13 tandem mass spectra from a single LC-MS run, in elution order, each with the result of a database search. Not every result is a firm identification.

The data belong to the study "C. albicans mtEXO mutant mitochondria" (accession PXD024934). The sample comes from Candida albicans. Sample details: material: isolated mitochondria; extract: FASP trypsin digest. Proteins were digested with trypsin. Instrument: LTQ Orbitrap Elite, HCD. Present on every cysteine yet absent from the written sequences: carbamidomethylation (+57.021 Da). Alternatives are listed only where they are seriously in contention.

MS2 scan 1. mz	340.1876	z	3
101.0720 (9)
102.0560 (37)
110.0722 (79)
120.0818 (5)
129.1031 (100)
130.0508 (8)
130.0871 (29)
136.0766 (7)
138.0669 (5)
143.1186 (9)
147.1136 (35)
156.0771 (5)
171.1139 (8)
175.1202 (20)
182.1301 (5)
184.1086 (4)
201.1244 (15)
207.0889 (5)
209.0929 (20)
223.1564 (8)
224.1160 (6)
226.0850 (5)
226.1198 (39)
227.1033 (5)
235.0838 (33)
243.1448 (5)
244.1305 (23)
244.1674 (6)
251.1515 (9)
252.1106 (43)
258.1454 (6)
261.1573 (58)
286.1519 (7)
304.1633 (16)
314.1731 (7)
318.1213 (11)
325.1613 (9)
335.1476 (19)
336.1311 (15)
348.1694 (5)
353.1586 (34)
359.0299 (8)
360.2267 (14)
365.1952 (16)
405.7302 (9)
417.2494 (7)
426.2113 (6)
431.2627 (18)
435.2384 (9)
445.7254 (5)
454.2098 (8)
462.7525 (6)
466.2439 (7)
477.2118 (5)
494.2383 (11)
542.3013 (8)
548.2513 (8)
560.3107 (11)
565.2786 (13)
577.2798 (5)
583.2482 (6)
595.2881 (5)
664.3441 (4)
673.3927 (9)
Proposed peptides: {"KESGIDLEK": "35%", "anything else": "65%"}
Peak annotations: imm(E) = 102.0560, y1-H2O = 129.1031, y1-NH3 = 130.0871, y1 = 147.1136, b2 = 258.1454, y8++ = 445.7254

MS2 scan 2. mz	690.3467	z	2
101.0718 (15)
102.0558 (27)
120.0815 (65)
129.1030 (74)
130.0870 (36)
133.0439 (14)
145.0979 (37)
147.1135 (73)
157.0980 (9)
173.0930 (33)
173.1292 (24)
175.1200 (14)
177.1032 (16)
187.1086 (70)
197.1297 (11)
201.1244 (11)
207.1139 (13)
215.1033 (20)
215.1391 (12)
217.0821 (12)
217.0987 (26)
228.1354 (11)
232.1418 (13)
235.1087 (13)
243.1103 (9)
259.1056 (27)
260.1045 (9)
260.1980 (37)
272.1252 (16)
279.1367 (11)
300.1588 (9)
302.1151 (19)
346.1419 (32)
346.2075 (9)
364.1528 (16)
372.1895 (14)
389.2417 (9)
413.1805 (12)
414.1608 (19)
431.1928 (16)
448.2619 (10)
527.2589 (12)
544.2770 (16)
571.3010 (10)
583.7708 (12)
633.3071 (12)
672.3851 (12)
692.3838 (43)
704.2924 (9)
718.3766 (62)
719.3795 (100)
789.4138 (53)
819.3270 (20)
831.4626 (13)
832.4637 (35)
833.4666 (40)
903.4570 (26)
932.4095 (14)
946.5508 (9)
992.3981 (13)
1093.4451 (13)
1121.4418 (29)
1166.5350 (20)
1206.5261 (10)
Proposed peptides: no confident match

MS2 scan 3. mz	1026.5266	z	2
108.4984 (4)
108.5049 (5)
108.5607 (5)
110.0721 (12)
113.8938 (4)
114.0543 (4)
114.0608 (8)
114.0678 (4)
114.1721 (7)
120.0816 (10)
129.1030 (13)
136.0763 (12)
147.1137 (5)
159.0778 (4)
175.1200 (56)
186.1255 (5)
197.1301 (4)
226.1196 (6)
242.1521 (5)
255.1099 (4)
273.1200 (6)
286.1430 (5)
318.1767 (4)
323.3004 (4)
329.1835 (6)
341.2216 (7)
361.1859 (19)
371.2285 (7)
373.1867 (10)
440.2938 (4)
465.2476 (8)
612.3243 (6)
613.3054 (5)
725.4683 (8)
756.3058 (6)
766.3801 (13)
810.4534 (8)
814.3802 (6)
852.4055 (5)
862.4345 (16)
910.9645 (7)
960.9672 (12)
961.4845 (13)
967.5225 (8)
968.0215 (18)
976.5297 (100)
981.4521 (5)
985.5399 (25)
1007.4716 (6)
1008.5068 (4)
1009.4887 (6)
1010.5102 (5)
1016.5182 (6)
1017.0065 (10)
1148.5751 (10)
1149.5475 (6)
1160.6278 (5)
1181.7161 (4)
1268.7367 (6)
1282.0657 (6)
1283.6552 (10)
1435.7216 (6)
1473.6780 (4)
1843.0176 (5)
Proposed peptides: unassigned

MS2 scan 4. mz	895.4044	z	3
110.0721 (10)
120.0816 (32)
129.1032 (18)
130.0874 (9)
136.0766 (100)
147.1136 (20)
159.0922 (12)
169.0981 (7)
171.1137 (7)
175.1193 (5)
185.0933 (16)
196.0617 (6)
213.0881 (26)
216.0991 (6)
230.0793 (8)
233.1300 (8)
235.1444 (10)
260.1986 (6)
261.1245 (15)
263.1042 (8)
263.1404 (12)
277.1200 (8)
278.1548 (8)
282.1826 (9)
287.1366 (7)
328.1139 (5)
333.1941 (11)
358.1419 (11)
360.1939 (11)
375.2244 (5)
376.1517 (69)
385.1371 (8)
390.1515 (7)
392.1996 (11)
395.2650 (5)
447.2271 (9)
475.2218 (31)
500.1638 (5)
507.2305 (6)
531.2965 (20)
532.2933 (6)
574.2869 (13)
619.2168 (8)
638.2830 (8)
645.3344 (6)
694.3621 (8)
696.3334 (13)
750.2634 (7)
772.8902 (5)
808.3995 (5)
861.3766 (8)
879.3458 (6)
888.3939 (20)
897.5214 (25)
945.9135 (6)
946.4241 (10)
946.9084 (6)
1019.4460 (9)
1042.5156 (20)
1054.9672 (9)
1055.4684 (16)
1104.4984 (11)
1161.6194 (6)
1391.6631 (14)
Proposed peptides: not identified
Part of the spectrum fits: DPYVVAFDGPDDPDHPHNYPTWK/3 at m/z 894.74, with y1 = 147.1136, b2 = 213.0881, y2 = 333.1941, b3 = 376.1517, b4 = 475.2218, y4 = 531.2965, b5 = 574.2869, y6 = 808.3995, y8 = 1042.5156

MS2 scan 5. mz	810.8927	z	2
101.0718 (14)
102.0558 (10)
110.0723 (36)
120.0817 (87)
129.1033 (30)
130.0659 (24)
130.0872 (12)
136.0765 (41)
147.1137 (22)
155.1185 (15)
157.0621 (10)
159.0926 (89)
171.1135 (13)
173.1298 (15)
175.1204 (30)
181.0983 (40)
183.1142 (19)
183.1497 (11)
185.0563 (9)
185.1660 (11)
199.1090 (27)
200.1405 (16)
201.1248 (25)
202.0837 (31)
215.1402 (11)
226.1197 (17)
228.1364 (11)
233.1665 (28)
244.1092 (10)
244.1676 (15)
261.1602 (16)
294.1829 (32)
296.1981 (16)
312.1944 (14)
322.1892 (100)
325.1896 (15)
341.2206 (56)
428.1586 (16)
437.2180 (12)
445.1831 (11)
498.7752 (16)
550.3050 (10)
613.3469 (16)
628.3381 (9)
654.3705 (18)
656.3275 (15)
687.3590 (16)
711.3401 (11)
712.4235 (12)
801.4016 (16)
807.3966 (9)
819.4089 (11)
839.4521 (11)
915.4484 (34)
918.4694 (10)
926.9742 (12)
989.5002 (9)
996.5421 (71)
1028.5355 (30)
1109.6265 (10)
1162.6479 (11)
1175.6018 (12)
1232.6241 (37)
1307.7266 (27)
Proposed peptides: unidentified

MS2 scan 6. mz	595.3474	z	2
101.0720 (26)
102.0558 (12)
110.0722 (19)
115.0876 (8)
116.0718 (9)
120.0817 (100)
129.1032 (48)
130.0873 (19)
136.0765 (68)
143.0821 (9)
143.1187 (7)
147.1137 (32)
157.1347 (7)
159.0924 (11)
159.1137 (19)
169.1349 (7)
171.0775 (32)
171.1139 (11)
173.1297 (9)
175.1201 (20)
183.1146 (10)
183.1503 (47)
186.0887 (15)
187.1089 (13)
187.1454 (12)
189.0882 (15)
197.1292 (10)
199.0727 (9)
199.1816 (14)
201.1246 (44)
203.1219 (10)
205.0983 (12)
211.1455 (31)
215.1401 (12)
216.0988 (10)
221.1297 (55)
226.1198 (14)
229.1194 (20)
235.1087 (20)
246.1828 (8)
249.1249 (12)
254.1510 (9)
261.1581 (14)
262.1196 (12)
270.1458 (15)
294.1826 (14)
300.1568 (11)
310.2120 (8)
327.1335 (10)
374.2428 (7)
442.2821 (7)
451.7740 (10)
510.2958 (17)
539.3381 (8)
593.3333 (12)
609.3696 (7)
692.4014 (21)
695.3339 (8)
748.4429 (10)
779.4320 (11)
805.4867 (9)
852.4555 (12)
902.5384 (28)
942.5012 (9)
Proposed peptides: no reliable match

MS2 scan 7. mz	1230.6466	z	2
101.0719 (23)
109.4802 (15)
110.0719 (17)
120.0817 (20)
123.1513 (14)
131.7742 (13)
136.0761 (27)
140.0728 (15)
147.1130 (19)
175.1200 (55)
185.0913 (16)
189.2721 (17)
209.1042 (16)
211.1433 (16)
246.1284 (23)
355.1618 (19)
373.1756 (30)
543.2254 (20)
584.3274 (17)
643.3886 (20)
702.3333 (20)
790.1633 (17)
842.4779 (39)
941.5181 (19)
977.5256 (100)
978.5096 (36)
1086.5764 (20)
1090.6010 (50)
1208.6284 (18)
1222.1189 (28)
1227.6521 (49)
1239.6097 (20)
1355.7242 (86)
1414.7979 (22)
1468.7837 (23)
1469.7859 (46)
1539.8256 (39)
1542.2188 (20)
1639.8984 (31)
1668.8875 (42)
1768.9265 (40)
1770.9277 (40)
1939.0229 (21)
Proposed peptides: {"STTTMGLTQALGAHLGYNAIANVR": "90%"}
Intensity explained: 52% | Cleavages seen: 11 of 23 | Protein match: Mis12p (MIS12, A0A1D8PRL4) | Residues the ladder does not order: S1-M5, T8-Q9, G12-A13, G16-N18, A19-V23
Peak annotations: imm(Q) = 101.0719, imm(H) = 110.0719, imm(Y) = 136.0761, y1 = 175.1200, int AH = 209.1042, b4-H2O = 373.1756, y6 = 643.3886, y18++ = 941.5181, y9 = 977.5256, y10 = 1090.6010, p-NH3++ = 1222.1189, y11 = 1227.6521, y13 = 1355.7242, y14 = 1468.7837, y15 = 1539.8256, y17 = 1768.9265, y19 = 1939.0229

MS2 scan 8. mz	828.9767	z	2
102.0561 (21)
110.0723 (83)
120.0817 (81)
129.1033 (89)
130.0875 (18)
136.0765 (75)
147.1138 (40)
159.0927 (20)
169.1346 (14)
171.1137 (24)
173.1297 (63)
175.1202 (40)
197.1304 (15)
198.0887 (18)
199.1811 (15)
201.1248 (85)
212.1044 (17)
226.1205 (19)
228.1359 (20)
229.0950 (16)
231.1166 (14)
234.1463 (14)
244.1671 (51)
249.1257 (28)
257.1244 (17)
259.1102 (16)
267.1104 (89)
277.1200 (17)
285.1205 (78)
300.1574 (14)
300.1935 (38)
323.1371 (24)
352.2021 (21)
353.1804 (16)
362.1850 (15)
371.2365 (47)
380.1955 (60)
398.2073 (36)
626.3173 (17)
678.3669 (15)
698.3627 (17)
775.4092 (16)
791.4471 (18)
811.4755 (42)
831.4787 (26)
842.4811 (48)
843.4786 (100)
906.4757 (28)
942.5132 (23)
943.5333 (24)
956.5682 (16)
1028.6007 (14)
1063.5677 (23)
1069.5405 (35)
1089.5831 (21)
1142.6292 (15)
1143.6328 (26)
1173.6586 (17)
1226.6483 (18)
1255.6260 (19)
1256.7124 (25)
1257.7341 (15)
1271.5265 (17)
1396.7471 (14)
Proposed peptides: {"SIVALTESGSLIEIPK": "75%", "anything else": "25%"}
Peak annotations: imm(E) = 102.0561, y1-H2O = 129.1033, y1-NH3 = 130.0875, y1 = 147.1138, a2 = 173.1297, b2 = 201.1248, y2 = 244.1671, b3 = 300.1935

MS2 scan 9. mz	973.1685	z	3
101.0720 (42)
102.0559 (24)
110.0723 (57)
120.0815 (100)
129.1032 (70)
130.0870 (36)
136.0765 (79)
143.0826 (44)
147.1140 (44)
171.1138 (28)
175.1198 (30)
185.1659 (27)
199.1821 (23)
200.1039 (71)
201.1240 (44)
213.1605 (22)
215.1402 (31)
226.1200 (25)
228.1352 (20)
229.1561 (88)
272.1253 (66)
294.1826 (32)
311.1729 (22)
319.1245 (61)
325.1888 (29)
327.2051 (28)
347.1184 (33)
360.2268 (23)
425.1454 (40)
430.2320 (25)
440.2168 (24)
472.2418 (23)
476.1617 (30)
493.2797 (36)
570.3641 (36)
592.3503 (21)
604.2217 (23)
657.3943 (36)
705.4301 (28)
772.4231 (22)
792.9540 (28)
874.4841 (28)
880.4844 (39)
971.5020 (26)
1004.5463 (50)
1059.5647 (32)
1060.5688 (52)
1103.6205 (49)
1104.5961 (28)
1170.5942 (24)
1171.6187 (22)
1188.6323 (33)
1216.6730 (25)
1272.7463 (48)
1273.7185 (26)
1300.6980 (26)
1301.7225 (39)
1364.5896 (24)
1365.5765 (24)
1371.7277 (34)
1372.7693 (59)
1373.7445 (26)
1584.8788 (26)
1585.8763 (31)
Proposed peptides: {"CWEQIETNKDLDLPTQQILVAQFK": "90%"}
Intensity explained: 28% | Cleavages seen: 9 of 23 | Protein match: Protein SEY1 (SEY1, Q9C0L9) | Residues the ladder does not order: C1-W2, I5-L13, P14-I18, A21-Q22
Peak annotations: imm(Q) = 101.0720, imm(E) = 102.0559, imm(F) = 120.0815, y1-H2O = 129.1032, y1-NH3 = 130.0870, y1 = 147.1140, y2 = 294.1826, a2 = 319.1245, b2 = 347.1184, int QIET = 472.2418, b3 = 476.1617, y4 = 493.2797, y5 = 592.3503, b4 = 604.2217, y6 = 705.4301, y11 = 1272.7463

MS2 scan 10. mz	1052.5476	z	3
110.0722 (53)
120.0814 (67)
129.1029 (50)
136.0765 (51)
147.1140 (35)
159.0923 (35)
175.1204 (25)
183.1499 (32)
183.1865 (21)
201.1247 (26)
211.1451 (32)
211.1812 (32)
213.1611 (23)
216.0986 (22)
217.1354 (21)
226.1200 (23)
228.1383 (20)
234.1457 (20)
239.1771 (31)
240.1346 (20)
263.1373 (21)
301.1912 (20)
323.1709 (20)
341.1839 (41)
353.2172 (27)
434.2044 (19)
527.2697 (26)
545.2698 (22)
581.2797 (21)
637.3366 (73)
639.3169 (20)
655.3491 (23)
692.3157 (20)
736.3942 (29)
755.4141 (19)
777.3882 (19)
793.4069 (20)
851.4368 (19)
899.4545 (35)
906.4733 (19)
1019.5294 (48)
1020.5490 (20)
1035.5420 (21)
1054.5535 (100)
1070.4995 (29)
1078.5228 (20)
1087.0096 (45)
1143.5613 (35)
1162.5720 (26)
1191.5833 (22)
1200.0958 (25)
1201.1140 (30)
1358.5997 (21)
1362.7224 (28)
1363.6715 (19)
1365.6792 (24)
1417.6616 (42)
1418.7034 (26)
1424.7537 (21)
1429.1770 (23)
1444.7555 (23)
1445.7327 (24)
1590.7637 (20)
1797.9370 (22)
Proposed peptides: no confident match

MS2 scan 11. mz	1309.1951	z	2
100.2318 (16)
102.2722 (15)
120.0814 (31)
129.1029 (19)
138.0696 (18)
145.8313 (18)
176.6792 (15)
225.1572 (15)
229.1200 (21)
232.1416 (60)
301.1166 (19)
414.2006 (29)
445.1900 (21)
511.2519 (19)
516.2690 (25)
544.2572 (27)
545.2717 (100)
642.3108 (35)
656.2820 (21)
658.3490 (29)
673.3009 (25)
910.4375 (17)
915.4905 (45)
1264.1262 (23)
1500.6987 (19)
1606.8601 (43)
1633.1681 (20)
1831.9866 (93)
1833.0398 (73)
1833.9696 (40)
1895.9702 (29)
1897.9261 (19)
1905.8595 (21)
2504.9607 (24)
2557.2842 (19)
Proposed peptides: {"LGCNVEIPQPTLINNYLVDGFIK": "60%", "anything else": "40%"}
Peak annotations: imm(F) = 120.0814, y1-H2O = 129.1029, b4 = 445.1900, b5 = 544.2572, b6-NH3 = 656.2820, b6 = 673.3009, y14 = 1606.8601, y16 = 1831.9866

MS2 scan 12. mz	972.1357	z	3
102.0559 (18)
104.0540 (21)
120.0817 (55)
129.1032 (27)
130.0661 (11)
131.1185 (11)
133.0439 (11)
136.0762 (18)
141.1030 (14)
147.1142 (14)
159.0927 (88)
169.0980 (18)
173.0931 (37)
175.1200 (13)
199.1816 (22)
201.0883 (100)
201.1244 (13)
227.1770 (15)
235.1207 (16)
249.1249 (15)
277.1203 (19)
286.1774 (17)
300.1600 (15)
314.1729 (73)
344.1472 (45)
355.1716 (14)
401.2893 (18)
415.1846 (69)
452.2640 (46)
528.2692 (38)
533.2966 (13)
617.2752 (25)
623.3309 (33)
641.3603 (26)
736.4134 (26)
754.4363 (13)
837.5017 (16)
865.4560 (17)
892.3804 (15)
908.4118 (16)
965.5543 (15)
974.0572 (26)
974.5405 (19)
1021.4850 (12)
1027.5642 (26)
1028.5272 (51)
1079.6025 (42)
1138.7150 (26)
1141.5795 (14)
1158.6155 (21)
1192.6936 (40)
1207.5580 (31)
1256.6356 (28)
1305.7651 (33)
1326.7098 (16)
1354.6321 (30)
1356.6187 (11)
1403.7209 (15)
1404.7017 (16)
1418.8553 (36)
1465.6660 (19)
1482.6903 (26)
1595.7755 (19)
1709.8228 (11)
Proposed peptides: unknown

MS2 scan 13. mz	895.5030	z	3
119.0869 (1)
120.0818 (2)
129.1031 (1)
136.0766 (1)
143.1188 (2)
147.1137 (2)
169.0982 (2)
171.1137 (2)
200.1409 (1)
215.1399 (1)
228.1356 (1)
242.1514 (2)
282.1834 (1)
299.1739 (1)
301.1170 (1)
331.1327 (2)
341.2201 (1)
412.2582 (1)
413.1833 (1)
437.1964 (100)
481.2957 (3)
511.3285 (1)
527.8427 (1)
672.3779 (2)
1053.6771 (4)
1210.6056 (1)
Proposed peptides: unassigned